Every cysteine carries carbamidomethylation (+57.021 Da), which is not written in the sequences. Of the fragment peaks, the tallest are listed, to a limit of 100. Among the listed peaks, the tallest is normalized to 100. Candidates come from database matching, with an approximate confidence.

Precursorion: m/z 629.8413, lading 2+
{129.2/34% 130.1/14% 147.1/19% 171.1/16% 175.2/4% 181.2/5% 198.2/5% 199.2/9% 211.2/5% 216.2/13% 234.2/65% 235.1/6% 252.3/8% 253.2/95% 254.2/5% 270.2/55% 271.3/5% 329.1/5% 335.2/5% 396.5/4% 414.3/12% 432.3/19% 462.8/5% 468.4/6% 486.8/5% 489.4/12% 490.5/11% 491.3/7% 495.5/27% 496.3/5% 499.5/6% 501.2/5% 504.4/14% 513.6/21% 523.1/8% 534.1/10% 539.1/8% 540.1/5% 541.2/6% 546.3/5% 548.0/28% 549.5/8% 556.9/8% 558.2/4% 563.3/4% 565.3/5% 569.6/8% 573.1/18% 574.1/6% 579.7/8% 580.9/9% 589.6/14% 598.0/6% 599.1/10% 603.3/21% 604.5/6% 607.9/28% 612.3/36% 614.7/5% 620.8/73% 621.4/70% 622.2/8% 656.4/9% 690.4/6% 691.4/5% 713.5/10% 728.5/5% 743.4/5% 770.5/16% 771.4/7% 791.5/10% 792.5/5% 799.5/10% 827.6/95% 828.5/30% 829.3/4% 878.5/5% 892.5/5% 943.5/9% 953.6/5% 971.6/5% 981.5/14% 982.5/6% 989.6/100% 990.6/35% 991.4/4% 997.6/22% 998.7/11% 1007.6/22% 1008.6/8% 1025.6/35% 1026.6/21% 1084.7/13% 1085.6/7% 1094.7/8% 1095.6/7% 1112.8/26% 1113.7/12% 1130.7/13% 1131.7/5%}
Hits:
* LRPTTSGGGPTSK (99%)
Modifications: none
Chemical formula: C52H91N17O19
Matched intensity: 62%
Bond coverage: 11 of 12
From protein: Uncharacterized protein (TGME49_255160, S8F0C2)
Location: 125-137
Observed mass: 1257.668 Da
Order not shown by the fragments: L1-R2
What each peak is:
y(1)-H2O: 129.2
y(1): 147.1
y(2)-H2O: 216.2
y(2): 234.2
b(2)-H2O: 252.3
b(2)-NH3: 253.2
b(2): 270.2
y(3): 335.2
y(4)-H2O or b(9)^2: 414.3
y(4): 432.3
b(4): 468.4
y(5): 489.4
y(11)^2: 495.5
y(6): 546.3
b(12)^2: 556.9
y(7): 603.3
parent-H2O^2: 620.8
b(6): 656.4
y(8): 690.4
b(7): 713.5
b(8): 770.5
b(8) iso1: 771.4
y(9): 791.5
y(9) iso1: 792.5
a(9): 799.5
b(9): 827.6
b(9) iso1: 828.5
y(10): 892.5
y(11)-H2O: 971.6
y(11): 989.6
y(11) iso1: 990.6
a(11): 997.6
b(11)-H2O: 1007.6
b(11): 1025.6
b(11) iso1: 1026.6
a(12): 1084.7
b(12): 1112.8
b(12) iso1: 1113.7

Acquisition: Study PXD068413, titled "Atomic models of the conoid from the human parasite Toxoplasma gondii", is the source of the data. The specimen is from Toxoplasma gondii. Digestion of the proteins employed trypsin. Recorded on Orbitrap Eclipse. Fragment masses are of low resolution, good to about 0.5 m/z.